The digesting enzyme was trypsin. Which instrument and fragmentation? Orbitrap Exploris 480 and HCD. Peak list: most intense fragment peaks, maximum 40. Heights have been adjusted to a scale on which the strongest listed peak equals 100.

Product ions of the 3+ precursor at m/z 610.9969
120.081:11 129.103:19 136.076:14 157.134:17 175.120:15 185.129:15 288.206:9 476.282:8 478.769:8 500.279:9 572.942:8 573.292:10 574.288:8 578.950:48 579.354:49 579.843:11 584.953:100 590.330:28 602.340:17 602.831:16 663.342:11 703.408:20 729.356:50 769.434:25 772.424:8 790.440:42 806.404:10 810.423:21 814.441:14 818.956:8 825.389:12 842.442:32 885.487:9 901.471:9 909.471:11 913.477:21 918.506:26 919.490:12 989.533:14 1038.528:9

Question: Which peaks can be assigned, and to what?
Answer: 175.12 [y1], 476.28 [y4], 590.33 [y5], 703.41 [y6], 790.44 [y7], 918.51 [y8], 989.53 [y9], 729.36 [b7], 842.44 [b8], 913.48 [b9], 573.29 [y5-NH3], 772.42 [y7-H2O], 901.47 [y8-NH3], 814.44 [a8], 885.49 [a9]

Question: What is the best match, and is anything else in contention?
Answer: SRDEIGALAQSLNTLSR
Chance of being right: 99%

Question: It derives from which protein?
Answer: histidine kinase (SAMN02745219_00699, A0A1M6CJY3, Desulfofundulus thermosubterraneus), residues 282 to 298.